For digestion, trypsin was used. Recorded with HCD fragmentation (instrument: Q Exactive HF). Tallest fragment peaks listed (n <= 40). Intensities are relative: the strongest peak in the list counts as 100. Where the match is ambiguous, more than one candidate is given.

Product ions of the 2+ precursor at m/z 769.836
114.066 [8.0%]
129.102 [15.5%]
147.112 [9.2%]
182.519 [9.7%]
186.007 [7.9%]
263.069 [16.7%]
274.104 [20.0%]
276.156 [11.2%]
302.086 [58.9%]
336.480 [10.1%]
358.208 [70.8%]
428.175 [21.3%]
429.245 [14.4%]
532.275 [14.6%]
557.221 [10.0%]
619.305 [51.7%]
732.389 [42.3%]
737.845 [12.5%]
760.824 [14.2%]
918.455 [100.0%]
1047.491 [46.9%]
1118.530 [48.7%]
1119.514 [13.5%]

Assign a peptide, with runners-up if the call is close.
GTDM(ox)AEGELSQQEK
Estimated confidence: 99%

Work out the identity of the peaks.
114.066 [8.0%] ?
129.102 [15.5%] y1-H2O
147.112 [9.2%] y1
182.519 [9.7%] ?
186.007 [7.9%] ?
263.069 [16.7%] int. DM(ox)
274.104 [20.0%] b3
276.156 [11.2%] y2
302.086 [58.9%] ?
336.480 [10.1%] ?
358.208 [70.8%] ?
428.175 [21.3%] b5-CH4SO
429.245 [14.4%] ?
532.275 [14.6%] y4
557.221 [10.0%] b6-CH4SO
619.305 [51.7%] y5
732.389 [42.3%] y6
737.845 [12.5%] ?
760.824 [14.2%] p-H2O²⁺
918.455 [100.0%] y8
1047.491 [46.9%] y9
1118.530 [48.7%] y10
1119.514 [13.5%] ?

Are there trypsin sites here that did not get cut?
No, none.